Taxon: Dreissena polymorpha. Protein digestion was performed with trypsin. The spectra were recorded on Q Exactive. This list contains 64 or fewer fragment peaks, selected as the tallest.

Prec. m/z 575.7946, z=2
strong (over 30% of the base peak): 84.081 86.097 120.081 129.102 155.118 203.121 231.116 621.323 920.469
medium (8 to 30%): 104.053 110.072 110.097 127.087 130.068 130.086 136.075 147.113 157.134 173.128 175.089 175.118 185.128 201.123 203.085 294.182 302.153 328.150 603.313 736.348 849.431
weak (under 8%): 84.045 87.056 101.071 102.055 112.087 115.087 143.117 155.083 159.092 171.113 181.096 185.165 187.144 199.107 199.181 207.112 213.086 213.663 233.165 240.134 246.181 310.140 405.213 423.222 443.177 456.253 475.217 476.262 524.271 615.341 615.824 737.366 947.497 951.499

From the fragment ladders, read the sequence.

In neutral form, the 2+ precursor at m/z 575.7946 has a mass of 1149.575 Da.

y series, read from the C-terminus, starting from water plus a proton (19.018):
y1 147.113: +128.095 = K
y2 294.182: +147.069 = F
y3 423.222: +129.040 = E
y4 524.271: +101.049 = T
y5 621.323: +97.052 = P
y6 736.348: +115.025 = D
y7 849.431: +113.083 = L/I
y8 920.469: +71.038 = A
Subtracting the last y ion from MH+: 230.11 = possibly M + V (order not shown)

Starting from a proton (1.007), the b series reads from the N-terminus:
b2 231.116: +230.109 = possibly E + T, or M + V (order not shown)
b3 302.153: +71.037 = A

That gives [230.109 Da]ALDPTEFK; these steps do not settle the rest. L stands for leucine or isoleucine, which have the same mass.

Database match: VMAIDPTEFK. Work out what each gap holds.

Gap 230.109 -> VM (230.109)
Total: 1149.574 Da calculated, 1149.575 Da from the precursor.

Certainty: high, 99%
Peak assignments: 147.113 y1+ +K, 294.182 y2+ +F, 423.222 y3+ +E, 524.271 y4+ +T, 621.323 y5+ +P, 736.348 y6+ +D, 849.431 y7+ +I, 920.469 y8+ +A, 231.116 b2+ +VM, 302.153 b3+ +A, 129.102 y1-H2O+, 130.086 y1-NH3+, 405.213 y3-H2O+, 603.313 y5-H2O+, 203.121 a2+, 157.134 internal AI-CO, 171.113 internal PT-CO, 175.089 internal MA-CO, 181.096 internal PT-H2O, 185.128 internal AI, 199.107 internal PT, 203.085 internal MA, 213.086 internal DP, 310.140 internal PTE-H2O, 328.150 internal PTE, 443.177 internal DPTE, 475.217 internal PTEF, 84.045 immonium E-H2O, 84.081 immonium K-NH3, 86.097 immonium L/I, 102.055 immonium E, 104.053 immonium M, 120.081 immonium F